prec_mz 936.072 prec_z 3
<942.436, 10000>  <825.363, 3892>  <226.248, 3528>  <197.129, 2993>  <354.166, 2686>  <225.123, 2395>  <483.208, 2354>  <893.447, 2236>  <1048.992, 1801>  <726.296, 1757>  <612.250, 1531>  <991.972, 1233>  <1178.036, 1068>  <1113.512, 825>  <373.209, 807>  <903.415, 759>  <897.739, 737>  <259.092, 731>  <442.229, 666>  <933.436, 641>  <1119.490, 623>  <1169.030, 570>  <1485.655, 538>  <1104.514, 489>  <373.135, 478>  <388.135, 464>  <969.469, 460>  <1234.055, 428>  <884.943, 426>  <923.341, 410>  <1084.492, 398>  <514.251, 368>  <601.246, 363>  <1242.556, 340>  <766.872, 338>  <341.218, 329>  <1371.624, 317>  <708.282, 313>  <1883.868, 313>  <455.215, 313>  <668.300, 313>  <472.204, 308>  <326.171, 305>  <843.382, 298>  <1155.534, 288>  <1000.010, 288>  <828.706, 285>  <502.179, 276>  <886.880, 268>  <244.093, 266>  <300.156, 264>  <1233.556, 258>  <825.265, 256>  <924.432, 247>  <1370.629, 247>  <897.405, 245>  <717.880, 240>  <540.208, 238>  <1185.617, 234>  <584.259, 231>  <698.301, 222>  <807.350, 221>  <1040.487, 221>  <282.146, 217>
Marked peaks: 373.209 y3, 540.208 y4, 668.300 y5, 969.469 y8, 1084.492 y9, 1155.534 y10, 1370.629 y13, 1485.655 y14, 843.382 y16^2, 1883.868 y18, 942.436 y18^2, 991.972 y19^2, 1048.992 y20^2, 1113.512 y21^2, 1178.036 y22^2, 1242.556 y23^2, 828.706 y23^3, 923.341 b7, 442.229 y4-98, 1185.617 y12-98, 893.447 y18-98^2, 933.436 y18-18^2, 1000.010 y20-98^2, 1040.487 y20-17^2, 1104.514 y21-18^2, 1169.030 y22-18^2, 1233.556 y23-18^2, 1234.055 y23-17^2, 225.123 b2-98, 354.166 b3-98, 483.208 b4-98, 612.250 b5-98, 726.296 b6-98, 825.363 b7-98, 903.415 precursor-98^3, 197.129 int. VP, 244.093 int. EN, 259.092 int. EE, 282.146 int. PTT-18, 300.156 int. PTT, 373.135 int. EEN, 388.135 int. EEE, 472.204 int. EENV, 502.179 int. EEEN, 514.251 int. PTTVD, 1371.624 y13 isotope
Plausible peptides:
* [Acetyl]-S[Phospho]IEEENVPTTVDSGAADTTVKS[Phospho]PEK (0.99)
Mods: acetylation on the N-terminus, phosphorylation on S1 and phosphorylation on S22 | Formula: C110H182N28O53P2 | Theoretical neutral mass: 2805.1882 Da | Order not shown by the fragments: S1-I2, P8-T9, T10-V11, S13-A15, T18-V20, P23-K25

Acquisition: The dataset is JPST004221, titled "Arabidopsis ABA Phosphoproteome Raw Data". Organism(s): Arabidopsis thaliana. Sample conditions: strain: Col-0; genotype: wild type; material: root; treatment: abscisic acid (ABA); dose: 50 µM; time: 0 min; extract: phosphopeptide enrichment (HAMMOC). Protease: trypsin. Instrument used: Q Exactive. Fragmentation used: HCD.